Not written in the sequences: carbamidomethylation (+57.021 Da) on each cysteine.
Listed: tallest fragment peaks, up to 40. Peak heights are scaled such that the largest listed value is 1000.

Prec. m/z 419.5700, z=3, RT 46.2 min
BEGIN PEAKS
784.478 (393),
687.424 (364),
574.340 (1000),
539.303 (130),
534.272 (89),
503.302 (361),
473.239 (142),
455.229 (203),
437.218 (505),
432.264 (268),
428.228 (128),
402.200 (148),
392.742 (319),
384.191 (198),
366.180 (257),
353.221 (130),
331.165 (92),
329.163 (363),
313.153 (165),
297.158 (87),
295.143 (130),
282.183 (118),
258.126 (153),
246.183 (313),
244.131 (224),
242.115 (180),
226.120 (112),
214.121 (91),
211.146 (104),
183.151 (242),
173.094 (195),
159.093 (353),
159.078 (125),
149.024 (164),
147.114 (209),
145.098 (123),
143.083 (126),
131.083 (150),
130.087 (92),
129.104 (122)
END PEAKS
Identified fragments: y5 574.340 | y7 784.478 | y6 687.424 | internal AAW 329.163 | y4 503.302 | Imm-W 159.093 | y7++ 392.742 | y2 246.183 | y3 432.264 | internal PL-CO 183.151 | internal TAA 244.131 | y1 147.114 | b6-H2O 455.229 | b5-H2O 384.191 | internal TA 173.094 | b3-H2O 242.115 | b4-H2O 313.153 | internal AW 258.126 | a2 131.083 | b5 402.200 | b6 473.239 | internal AAPL 353.221 | internal PLAAW 539.303 | internal AA 143.083 | b2 159.078 | internal TA-CO 145.098 | y1-H2O 129.104 | internal APL 282.183 | internal TAA-H2O 226.120 | internal PL 211.146 | b4 331.165 | y1-NH3 130.087 | internal AAA 214.121
Top candidate: ASTAAAPLAAWVK (confidence 0.90)
Modified residues: none; Molecular formula: C58H93N15O16; Monoisotopic mass: 1255.6925 Da; From protein: Cytoplasmic dynein 2 heavy chain 1 (DYNC2H1, Q8NCM8); Observed mass: 1255.688 Da

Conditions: The sample was prepared from Homo sapiens. Digestion of the proteins employed trypsin. The technique used to fragment the peptides was HCD.